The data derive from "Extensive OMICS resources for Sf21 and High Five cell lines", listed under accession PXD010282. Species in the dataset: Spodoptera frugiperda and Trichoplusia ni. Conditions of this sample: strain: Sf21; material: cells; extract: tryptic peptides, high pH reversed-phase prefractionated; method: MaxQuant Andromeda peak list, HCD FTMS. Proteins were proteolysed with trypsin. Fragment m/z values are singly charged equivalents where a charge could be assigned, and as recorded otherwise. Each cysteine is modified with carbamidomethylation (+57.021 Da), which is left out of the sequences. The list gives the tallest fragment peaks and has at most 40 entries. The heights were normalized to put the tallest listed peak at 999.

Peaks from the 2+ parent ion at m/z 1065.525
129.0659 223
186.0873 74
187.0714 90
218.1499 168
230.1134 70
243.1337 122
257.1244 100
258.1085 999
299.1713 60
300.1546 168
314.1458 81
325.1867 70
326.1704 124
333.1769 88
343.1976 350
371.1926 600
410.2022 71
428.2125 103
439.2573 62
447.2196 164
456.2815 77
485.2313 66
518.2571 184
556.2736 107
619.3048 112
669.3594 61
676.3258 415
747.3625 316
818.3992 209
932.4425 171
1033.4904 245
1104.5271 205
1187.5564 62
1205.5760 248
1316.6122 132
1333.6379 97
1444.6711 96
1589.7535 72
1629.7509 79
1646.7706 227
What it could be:
1. AGEIIGGAQQTATNAAGTANDAK (prob. 99%)
Modified residues: none; Molecular formula: C86H144N28O35; Matched intensity: 90%; Taxon: Spodoptera frugiperda; Measured neutral mass: 2129.035 Da; Order not fixed by the main ion series: A1-G2, G7-A8, A22-K23
Labelled peaks: 218.1499 is y2 | 333.1769 is y3 | 447.2196 is y4 | 518.2571 is y5 | 619.3048 is y6 | 676.3258 is y7 | 747.3625 is y8 | 818.3992 is y9 | 932.4425 is y10 | 1033.4904 is y11 | 1104.5271 is y12 | 1205.5760 is y13 | 1333.6379 is y14 | 1589.7535 is y17 | 1646.7706 is y18 | 129.0659 is b2 | 258.1085 is b3 | 371.1926 is b4 | 669.3594 is b8 | 1187.5564 is y13-H2O | 1316.6122 is y14-NH3 | 1444.6711 is y15-NH3 | 1629.7509 is y18-NH3 | 230.1134 is a3 | 343.1976 is a4 | 186.0873 is int NA | 187.0714 is int GE | 243.1337 is int EI | 257.1244 is int QQ | 299.1713 is int IGGA | 300.1546 is int GEI | 314.1458 is int GGAQ